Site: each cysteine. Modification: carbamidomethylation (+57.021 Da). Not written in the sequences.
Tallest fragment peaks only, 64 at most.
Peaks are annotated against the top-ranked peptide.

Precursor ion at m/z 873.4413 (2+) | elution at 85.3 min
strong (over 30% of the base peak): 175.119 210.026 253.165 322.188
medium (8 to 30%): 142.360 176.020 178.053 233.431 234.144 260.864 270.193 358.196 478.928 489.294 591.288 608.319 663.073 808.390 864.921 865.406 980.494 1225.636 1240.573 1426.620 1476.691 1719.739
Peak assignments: y1+ +R 175.119 | y5+ 608.319 | y7+ +AE 808.390 | y9+ +TA 980.494 | y11+ +ME 1240.573 | y13+ +HV 1476.691 | b2+ +LR 270.193 | y5-NH3+ 591.288 | b2-NH3+ 253.165 | b4-NH3+ 489.294 | precursor-NH3++ 864.921
Best candidate: LRHVMETAAESFAQR
Est. probability: 90%
Mods: none
Explained intensity: 52%
Bond coverage: 6 of 14
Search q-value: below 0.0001
Protein match: Dnaj-like protein (LtaPh_3011400, A0A640KMY6)
Residues: 289-303
Protein's organism: Leishmania tarentolae
Residues the ladder does not order: L1-R2, H3-V4, M5-E6, T7-A8, A9-E10, S11-Q14

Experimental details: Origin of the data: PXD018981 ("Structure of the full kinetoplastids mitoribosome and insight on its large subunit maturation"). The study's record names Leishmania tarentolae and Trypanosoma cruzi cruzi. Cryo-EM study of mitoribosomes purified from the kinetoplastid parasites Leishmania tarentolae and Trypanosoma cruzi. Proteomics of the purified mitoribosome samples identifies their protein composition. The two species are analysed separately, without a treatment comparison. enzyme=trypsin. Spectra from Q Exactive, fragmentation method HCD.